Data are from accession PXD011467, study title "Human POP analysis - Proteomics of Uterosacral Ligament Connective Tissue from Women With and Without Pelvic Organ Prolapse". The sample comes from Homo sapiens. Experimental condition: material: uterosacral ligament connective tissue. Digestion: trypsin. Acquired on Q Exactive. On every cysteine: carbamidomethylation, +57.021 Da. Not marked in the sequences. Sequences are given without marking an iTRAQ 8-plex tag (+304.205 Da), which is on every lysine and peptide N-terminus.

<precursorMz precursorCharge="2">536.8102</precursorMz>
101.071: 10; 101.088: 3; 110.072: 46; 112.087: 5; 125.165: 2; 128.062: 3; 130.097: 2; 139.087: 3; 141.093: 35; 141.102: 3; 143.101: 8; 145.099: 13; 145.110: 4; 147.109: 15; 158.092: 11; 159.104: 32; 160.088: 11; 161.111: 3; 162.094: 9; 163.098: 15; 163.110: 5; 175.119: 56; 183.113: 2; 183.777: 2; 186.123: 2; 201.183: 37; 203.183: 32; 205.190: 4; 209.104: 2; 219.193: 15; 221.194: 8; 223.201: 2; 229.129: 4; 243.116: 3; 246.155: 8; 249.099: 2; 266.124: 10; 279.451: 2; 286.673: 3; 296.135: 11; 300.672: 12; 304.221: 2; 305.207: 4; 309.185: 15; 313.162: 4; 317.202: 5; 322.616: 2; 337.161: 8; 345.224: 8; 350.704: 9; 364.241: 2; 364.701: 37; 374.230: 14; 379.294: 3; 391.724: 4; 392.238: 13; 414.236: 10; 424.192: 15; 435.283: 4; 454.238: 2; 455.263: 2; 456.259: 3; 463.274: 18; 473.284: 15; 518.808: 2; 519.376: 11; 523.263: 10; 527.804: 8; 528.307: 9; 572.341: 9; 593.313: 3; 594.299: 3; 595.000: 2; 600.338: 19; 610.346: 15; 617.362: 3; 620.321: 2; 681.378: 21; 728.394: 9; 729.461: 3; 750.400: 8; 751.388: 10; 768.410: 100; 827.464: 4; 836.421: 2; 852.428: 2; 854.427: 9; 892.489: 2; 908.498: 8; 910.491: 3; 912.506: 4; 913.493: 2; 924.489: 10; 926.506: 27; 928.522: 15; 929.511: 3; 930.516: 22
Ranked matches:
1. SAHQVAR, probability 99%
PTMs: only the fixed ones | Precursor mass error: -3.1 ppm | Intensity explained: 35% | Backbone bonds with an ion: 6 of 6 | Residues whose order the peaks leave open: none
Peak assignments: 175.119 (y1); 110.072 (imm. H); 364.701 (b4(2+)); 681.378 (y6); 600.338 (b3); 463.274 (b2); 610.346 (y5); 473.284 (y4); 392.238 (b1); 158.092 (y1-NH3); 101.071 (imm. Q); 414.236 (b5(2+)); 572.341 (a3); 728.394 (b4); 528.307 (precursor-NH3(2+)); 337.161 (AHQ internal); 527.804 (precursor-H2O(2+)); 246.155 (y2); 345.224 (y3); 112.087 (imm. R-NH3); 229.129 (y2-NH3); 827.464 (b5); 435.283 (a2); 456.259 (y4-NH3); 593.313 (y5-NH3)